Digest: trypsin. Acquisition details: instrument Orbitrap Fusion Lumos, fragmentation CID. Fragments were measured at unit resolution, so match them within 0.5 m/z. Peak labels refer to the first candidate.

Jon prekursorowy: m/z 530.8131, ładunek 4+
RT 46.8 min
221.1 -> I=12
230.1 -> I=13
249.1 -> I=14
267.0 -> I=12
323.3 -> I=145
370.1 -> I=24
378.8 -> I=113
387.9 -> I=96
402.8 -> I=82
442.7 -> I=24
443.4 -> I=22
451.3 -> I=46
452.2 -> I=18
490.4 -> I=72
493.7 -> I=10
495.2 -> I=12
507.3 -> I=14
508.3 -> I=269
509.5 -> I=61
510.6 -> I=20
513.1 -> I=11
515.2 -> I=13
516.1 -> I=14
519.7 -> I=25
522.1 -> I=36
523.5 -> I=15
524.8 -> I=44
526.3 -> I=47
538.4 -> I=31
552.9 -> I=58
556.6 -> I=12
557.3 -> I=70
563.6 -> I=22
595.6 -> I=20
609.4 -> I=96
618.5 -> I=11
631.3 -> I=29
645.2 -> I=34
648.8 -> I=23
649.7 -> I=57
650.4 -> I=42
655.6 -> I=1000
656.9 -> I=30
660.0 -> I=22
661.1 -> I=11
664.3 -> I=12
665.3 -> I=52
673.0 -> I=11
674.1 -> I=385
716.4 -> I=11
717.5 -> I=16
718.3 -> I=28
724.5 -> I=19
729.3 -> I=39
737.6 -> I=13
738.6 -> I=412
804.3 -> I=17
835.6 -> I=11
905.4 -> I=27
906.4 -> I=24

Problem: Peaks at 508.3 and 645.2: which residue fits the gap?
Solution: Gap 136.9: histidine (H), residue mass 137.1.

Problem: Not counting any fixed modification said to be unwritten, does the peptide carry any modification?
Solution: Yes: a TMTpro tag on the N-terminus, a TMTpro tag on K2 and a TMTpro tag on K10.

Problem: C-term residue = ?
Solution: K, that is, lysine.

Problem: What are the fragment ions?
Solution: 451.3 (y(1) +K[TMTpro]) | 508.3 (y(2) +G) | 645.2 (y(3) +H) | 323.3 (y(3)²⁺) | 387.9 (y(4)²⁺ +E) | 552.9 (b(4)²⁺) | 609.4 (b(5)²⁺ +I) | 674.1 (b(6)²⁺ +E) | 738.6 (b(7)²⁺ +E) | 378.8 (y(4)-H2O²⁺) | 509.5 (y(2) 13C)

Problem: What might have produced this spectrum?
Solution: [TMTpro]-FK[TMTpro]YGIEEHGK[TMTpro] (0.99)

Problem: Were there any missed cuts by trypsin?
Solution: 1, on the C-terminal side of K2.

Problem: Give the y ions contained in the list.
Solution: y1, y2, y3 and y4.

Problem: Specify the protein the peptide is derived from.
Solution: Gap junction alpha-1 protein (GJA1, P17302), residues 135 to 144.

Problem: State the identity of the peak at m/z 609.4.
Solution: It is b(5)²⁺ at m/z 609.4: the first 5 residues (FKYGI), charge 2+.